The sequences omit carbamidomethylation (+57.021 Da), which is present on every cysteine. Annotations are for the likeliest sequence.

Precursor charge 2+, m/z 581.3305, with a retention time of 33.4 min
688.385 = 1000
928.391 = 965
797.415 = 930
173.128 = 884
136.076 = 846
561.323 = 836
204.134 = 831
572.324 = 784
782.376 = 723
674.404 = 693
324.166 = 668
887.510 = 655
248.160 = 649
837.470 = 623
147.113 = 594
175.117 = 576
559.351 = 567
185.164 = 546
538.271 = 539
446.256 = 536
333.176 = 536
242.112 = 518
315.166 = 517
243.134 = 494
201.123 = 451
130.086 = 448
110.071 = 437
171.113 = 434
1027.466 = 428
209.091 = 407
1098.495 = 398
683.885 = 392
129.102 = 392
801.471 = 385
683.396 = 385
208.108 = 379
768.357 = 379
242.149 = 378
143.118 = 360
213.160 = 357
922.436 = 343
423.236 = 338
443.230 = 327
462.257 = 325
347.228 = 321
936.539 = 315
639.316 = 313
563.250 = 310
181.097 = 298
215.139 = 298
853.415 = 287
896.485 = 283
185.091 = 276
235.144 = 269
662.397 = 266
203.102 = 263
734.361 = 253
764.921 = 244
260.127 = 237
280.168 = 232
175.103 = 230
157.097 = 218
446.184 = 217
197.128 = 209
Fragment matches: 147.113 (y1 +K), 248.160 (y2 +T), 347.228 (y3 +V), 462.257 (y4 +D), 561.323 (y5 +V), 674.404 (y6 +I), 837.470 (y7 +Y), 936.539 (y8 +V), 129.102 (y1-H2O), 130.086 (y1-NH3), 208.108 (b2-H2O), 209.091 (b2-NH3), 797.415 (b7-H2O), 896.485 (b8-H2O), 572.324 (precursor-H2O 2+), 136.076 (imm(Y))
Best hit: QPVYIVDVTK (99%)
Modifications: none
Theoretical neutral mass: 1160.6441 Da
Intensity explained: 30%
Bond coverage: 8 of 9
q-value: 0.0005
Organism: Bos taurus

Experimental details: The sample comes from Bos taurus. Protease used: trypsin. Acquisition details: instrument Q Exactive HF, fragmentation HCD.